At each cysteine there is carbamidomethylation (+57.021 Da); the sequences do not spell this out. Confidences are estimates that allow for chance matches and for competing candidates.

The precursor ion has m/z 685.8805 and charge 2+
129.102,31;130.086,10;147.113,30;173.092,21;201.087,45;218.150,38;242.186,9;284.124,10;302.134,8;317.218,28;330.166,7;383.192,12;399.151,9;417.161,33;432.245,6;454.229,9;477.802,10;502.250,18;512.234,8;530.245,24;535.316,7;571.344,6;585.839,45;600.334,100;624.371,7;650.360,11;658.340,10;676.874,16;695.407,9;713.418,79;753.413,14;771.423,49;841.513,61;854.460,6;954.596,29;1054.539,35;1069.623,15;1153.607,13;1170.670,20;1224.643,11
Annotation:
129.102 → y1-18
130.086 → y1-17
147.113 → y1
173.092 → a2
201.087 → b2
218.150 → y2
242.186 → internal-LK
284.124 → b3-18
302.134 → b3
317.218 → y3
330.166 → internal-TDL
383.192 → internal-PADV
399.151 → b4-18
417.161 → b4
432.245 → y4
454.229 → internal-PADVA
477.802 → y9^2+
502.250 → a5
512.234 → b5-18
530.245 → b5
535.316 → y10^2+
585.839 → y11^2+
600.334 → y6
650.360 → y12^2+
658.340 → b6
676.874 → p-18^2+
695.407 → y7-18
713.418 → y7
753.413 → b7-18
771.423 → b7
841.513 → y8
954.596 → y9
1054.539 → b10
1069.623 → y10
1153.607 → b11
1170.670 → y11
1224.643 → b12
Candidate: AETDLKLPADVAK
Assignment confidence: 99%
Calculated monoisotopic mass: 1369.7453 Da | Intensity explained: 98% | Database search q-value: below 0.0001 | Observed mass: 1369.746 Da

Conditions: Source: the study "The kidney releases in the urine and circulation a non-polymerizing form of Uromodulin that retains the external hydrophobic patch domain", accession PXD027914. Recorded for this sample: organism: Homo sapiens; method: Orbitrap Fusion Lumos, trypsin digest, EThcD. Cleavage enzyme: trypsin. For these spectra the fragmentation method was HCD.